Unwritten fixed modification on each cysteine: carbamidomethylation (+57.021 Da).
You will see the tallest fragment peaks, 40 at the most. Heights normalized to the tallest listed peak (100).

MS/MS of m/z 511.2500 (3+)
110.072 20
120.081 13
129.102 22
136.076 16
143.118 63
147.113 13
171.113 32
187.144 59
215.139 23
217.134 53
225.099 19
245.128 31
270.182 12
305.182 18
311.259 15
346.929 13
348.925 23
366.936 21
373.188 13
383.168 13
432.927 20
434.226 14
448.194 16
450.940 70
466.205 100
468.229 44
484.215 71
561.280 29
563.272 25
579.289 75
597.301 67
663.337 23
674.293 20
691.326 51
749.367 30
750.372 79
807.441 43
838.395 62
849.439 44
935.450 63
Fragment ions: {"110.072": "immonium H", "120.081": "immonium F", "129.102": "y1-18", "147.113": "y1", "187.144": "int. TI-28", "215.139": "int. TI", "217.134": "int. PF-28", "225.099": "b2", "245.128": "int. PF", "305.182": "y3", "373.188": "int. PFQ", "383.168": "b4", "434.226": "y4", "466.205": "b5-18", "468.229": "y8^2+", "484.215": "b5", "563.272": "y5", "579.289": "b6-18", "597.301": "b6", "691.326": "y6", "838.395": "y7", "935.450": "y8"}
Best match: HSSATIPFQEEGTK (prob. 0.99)
Molecular formula: C66H102N18O24 | Intensity explained: 60% | Cleavages seen: 10 of 13 | From protein: Connector enhancer of kinase suppressor of ras 3 (CNKSR3, Q6P9H4) | Protein's organism: Homo sapiens | Neutral mass: 1530.728 Da | Order not shown by the fragments: H1-S2, S3-A4, G12-T13

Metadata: The sample comes from Homo sapiens. Spectra were acquired by HCD fragmentation.